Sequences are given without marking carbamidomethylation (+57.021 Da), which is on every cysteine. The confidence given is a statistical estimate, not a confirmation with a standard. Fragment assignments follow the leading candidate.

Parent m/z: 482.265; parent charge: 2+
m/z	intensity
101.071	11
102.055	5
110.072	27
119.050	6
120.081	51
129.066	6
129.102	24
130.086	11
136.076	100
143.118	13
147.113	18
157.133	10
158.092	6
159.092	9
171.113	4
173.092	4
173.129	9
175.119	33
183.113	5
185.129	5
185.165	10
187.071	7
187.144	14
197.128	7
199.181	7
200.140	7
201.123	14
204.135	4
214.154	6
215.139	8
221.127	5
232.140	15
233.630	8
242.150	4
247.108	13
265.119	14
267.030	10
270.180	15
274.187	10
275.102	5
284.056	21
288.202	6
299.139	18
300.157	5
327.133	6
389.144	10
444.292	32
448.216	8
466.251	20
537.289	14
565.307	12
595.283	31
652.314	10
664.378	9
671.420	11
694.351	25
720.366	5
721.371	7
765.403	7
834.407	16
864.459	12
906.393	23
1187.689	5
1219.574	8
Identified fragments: 120.081 imm. F, 129.102 a2, 158.092 y1-NH3, 175.119 y1, 232.140 y2, 270.180 b3, 448.216 y4, 595.283 y5, 694.351 y6, 864.459 y8
What it could be: {"VGLVFTDGR": 0.50, "VGIVFTDGR": 0.50}
Precursor neutral mass: 962.515 Da

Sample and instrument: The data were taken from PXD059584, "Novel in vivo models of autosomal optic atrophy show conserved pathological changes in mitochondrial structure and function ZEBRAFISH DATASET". Biological source: Danio rerio. The sample: material: larval heads. Peptides were produced with trypsin as the protease. Recorded on Q Exactive. Charge deconvolution was applied to those fragments whose charge was readable.